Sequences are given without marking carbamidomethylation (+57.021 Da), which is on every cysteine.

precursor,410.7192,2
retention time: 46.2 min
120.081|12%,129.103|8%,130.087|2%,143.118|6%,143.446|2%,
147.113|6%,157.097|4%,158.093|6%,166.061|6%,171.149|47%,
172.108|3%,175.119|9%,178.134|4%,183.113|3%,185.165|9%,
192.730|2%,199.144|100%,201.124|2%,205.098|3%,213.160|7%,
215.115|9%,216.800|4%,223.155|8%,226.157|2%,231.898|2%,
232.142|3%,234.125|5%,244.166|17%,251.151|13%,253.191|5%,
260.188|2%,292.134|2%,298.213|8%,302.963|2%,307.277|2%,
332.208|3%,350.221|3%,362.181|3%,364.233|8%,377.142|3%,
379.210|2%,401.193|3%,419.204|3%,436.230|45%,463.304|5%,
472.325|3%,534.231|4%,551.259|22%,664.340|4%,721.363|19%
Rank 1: VVNGEFR
Probability: 0.30
Other contenders: none
Fragment annotation:
120.081,immonium F
158.093,y1-NH3
171.149,a2
175.119,y1
199.144,b2
721.363,y6

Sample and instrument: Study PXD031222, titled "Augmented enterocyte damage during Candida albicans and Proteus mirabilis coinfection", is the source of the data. Species listed for the study: Candida albicans and Proteus mirabilis HI4320. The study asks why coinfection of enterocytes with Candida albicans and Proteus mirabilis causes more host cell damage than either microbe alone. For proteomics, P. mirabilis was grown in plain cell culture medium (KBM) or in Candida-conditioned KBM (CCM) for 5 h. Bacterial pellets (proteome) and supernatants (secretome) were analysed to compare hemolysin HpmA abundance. Sample details: strain: HI4320; medium: KBM cell culture medium; treatment: none (unconditioned medium); time: 5 h. The sample was digested using trypsin. Note that the instrument was Q Exactive HF.